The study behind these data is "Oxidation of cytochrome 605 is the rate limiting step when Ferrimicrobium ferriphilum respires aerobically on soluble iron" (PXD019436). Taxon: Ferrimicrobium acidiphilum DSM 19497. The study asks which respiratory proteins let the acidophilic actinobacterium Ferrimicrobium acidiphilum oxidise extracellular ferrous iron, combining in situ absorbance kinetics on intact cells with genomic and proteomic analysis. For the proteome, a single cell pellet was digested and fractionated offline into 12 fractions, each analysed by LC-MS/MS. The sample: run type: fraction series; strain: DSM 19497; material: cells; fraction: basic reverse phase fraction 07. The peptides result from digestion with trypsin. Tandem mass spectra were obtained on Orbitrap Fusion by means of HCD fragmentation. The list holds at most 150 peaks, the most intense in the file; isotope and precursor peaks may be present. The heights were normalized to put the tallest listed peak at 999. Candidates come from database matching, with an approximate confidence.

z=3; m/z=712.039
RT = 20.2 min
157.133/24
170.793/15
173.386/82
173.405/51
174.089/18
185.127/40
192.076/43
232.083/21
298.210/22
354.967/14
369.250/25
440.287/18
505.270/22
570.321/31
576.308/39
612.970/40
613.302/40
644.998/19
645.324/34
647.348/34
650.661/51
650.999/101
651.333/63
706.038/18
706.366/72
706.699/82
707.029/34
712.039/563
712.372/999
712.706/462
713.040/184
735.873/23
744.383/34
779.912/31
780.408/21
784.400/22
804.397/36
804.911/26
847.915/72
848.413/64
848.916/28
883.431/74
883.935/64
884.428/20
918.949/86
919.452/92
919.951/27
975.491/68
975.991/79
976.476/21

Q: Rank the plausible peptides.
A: AIIAASHDTDKINHAASTAAR
Confidence in the match: very strong, 99%

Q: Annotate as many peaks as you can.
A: 157.13: a(2), 185.13: b(2), 298.21: b(3), 369.25: b(4), 440.29: b(5), 505.27: y(5), 570.32: y(11)^2+, 576.31: y(6), 612.97: y(18)^3+, 613.30: y(18)^3+ iso1, 647.35: y(7), 650.66: y(19)^3+, 651.00: y(19)^3+ iso1, 651.33: y(19)^3+ iso2, 706.04: precursor-H2O^3+, 706.37: precursor-NH3^3+, 706.70: precursor-NH3^3+ iso1, 707.03: precursor-NH3^3+ iso2, 712.04: precursor^3+, 712.37: precursor^3+ iso1, 712.71: precursor^3+ iso2, 713.04: precursor^3+ iso3, 735.87: y(14)^2+, 744.38: b(14)^2+, 779.91: b(15)^2+, 780.41: b(15)^2+ iso1, 784.40: y(8), 804.40: y(15)^2+, 847.92: y(16)^2+, 848.41: y(16)^2+ iso1, 848.92: y(16)^2+ iso2, 883.43: y(17)^2+, 883.94: y(17)^2+ iso1, 918.95: y(18)^2+, 919.45: y(18)^2+ iso1, 919.95: y(18)^2+ iso2, 975.49: y(19)^2+, 975.99: y(19)^2+ iso1